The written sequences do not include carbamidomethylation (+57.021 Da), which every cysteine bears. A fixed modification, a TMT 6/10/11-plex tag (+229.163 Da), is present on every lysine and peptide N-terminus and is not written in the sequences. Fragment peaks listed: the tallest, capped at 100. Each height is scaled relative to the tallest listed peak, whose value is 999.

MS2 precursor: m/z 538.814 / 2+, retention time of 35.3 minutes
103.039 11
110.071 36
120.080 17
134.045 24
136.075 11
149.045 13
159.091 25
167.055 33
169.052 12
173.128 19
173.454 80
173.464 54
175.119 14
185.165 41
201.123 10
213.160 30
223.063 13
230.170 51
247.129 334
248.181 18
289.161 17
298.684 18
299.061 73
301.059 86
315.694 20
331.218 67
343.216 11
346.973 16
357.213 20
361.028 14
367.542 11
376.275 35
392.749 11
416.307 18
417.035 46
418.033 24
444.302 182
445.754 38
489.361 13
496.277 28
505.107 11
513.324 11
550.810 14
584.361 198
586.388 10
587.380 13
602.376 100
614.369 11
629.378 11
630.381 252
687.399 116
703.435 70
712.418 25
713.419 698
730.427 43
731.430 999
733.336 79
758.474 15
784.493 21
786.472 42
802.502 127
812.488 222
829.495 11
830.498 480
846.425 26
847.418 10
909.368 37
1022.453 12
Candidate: TLWTVLD
Chance of being right: 98%
Molecular formula: C48[13C]4H82N9[15N]O14; Share of listed intensity explained: 69%; Measured neutral mass: 1075.613 Da; Cleavage: one end was not made by the enzyme
Assignments: 134.045 y1 | 159.091 immonium W | 173.128 TV-CO internal | 185.165 VL-CO internal | 201.123 TV internal | 213.160 VL internal | 230.170 cleaved tag | 247.129 y2 | 331.218 b1 | 416.307 a2 | 444.302 b2 | 630.381 b3 | 703.435 a4 | 713.419 b4-H2O | 731.430 b4 | 802.502 a5 | 812.488 b5-H2O | 830.498 b5

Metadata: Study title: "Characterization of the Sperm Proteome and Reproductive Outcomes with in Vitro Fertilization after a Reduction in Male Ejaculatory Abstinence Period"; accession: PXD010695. Species of origin: Homo sapiens. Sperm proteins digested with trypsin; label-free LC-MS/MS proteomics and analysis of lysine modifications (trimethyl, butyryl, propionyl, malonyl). The sample: material: sperm from semen; clinical group: normal. The protein sample was treated with trypsin for digestion. The fragmentation method was HCD, and the measurements were made on Orbitrap Fusion.